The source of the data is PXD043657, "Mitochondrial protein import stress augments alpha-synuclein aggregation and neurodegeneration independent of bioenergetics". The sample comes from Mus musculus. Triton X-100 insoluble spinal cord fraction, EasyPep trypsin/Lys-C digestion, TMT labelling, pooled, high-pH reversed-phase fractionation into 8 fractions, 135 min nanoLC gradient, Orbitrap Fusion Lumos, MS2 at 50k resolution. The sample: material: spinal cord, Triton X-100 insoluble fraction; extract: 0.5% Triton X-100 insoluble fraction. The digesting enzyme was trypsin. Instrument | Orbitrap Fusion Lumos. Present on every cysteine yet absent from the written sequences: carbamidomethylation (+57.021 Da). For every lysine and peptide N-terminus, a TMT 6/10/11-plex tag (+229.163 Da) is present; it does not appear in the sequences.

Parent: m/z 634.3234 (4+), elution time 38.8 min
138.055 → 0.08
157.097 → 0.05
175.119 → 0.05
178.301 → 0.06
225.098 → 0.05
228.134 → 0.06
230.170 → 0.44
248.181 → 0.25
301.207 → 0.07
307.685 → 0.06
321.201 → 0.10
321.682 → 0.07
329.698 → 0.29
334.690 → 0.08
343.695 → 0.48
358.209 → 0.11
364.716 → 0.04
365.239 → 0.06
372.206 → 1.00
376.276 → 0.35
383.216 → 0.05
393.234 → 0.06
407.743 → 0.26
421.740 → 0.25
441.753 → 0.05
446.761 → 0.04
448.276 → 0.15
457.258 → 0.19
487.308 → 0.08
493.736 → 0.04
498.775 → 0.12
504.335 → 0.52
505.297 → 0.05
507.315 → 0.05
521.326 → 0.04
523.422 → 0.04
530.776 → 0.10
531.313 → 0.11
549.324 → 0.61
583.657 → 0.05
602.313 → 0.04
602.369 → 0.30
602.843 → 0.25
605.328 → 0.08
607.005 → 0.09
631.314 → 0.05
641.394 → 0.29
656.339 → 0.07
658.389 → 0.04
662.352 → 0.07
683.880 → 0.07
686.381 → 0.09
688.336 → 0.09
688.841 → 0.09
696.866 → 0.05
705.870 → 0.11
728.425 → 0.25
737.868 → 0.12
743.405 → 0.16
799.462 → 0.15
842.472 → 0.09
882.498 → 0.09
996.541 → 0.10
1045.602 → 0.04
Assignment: AFTHGVAM[+15.9949]SGGGGVNM[+15.9949]ASHQK
ID confidence: secure
Modified residues: oxidation on M8 and oxidation on M16 | Formula: C101[13C]8H174N30[15N]2O33S2 | Matched intensity: 68% | Bond coverage: 16 of 20 | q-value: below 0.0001 | From protein: Gamma-adducin (Add3, Q9QYB5) | Location: 343-363 | Species: Mus musculus | Observed mass: 2533.264 Da
Marked peaks:
m/z 372.21: b5^2
m/z 549.32: b3
m/z 504.34: y2
m/z 343.70: b4^2
m/z 230.17: whole tag
m/z 376.28: y1
m/z 641.39: y3
m/z 728.43: y4
m/z 421.74: b6^2
m/z 457.26: b7^2
m/z 743.41: b5
m/z 448.28: b2
m/z 799.46: y5
m/z 737.87: b14^2
m/z 531.31: b3-H2O
m/z 996.54: y7-CH4SO
m/z 530.78: b8^2
m/z 321.20: y3^2
m/z 882.50: y6-CH4SO
m/z 688.84: b13^2 13C
m/z 686.38: b4
m/z 842.47: b6
m/z 688.34: b13^2
m/z 334.69: b4-H2O^2
m/z 487.31: y2-NH3
m/z 301.21: b1
m/z 228.13: int GVA
m/z 157.10: int GV
m/z 225.10: int SH
m/z 631.31: b11^2
m/z 658.39: a4
m/z 521.33: a3
m/z 364.72: y4^2